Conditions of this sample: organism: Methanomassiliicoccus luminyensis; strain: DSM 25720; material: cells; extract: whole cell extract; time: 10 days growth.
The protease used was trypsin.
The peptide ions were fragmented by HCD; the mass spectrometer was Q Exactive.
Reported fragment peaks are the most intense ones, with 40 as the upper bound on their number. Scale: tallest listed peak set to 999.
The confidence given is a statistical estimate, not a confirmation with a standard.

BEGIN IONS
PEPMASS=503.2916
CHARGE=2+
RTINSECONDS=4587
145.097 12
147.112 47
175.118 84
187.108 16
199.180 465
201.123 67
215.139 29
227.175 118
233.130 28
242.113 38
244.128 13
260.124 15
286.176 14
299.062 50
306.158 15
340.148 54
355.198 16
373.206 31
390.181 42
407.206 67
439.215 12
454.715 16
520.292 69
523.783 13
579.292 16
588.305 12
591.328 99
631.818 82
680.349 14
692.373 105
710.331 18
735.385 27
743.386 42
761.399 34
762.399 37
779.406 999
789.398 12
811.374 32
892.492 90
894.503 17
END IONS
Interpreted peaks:
y1 +R: 175.12
y2 +M: 306.16
y3 +T: 407.21
y4 +I: 520.29
y5 +A: 591.33
y6 +T: 692.37
y7 +S: 779.41
y8 +I: 892.49
b2 +II: 227.18
y3-NH3: 390.18
y7-H2O: 761.40
a2: 199.18
int. IS: 201.12
int. IT: 215.14
int. STA-H2O: 242.11
int. STA: 260.12
int. TAI: 286.18
int. ISTA: 373.21
First choice: IISTAITMR
Match probability: 99%
Other contenders: none
PTMs: none
Formula: C43H80N12O13S
Monoisotopic mass: 1004.5689 Da
Precursor mass error: -0.2 ppm
Matched intensity: 80%
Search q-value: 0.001
Residues whose order the peaks leave open: none